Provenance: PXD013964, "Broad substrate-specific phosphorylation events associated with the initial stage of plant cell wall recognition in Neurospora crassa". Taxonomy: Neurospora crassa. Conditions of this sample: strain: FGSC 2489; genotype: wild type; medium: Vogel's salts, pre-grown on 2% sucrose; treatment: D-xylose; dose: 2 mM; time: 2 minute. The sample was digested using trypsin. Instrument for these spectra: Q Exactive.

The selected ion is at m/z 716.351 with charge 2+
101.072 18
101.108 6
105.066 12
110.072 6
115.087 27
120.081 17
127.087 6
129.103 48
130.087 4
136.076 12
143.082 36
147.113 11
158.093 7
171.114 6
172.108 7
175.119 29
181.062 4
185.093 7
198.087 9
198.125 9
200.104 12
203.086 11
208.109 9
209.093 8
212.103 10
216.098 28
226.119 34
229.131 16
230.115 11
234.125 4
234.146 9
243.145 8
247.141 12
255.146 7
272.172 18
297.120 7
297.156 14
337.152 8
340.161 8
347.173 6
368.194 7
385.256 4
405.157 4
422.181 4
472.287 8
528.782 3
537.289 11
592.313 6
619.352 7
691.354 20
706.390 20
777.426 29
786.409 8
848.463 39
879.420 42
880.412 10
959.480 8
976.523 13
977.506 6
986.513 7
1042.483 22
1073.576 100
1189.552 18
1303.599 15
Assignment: KNFYGMGIVSC[Carbamidomethyl]R (0.99)
Modified residues: carbamidomethylation on C11; Molecular formula: C62H98N18O17S2; Bonds covered: 7 of 11; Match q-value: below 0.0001; Protein match: Transcription elongation factor spt-6 (spt-6, Q8NIV6); Organism: Neurospora crassa; Neutral mass: 1430.687 Da; Order taken from the database: G5-M6, G7-V9, S10-C11
Peak annotations: 175.119 (y1) | 422.181 (y3) | 691.354 (y6) | 879.420 (y8) | 1042.483 (y9) | 1189.552 (y10) | 1303.599 (y11) | 243.145 (b2) | 158.093 (y1-NH3) | 405.157 (y3-NH3) | 226.119 (b2-NH3) | 101.108 (a1) | 120.081 (imm(F)) | 136.076 (imm(Y))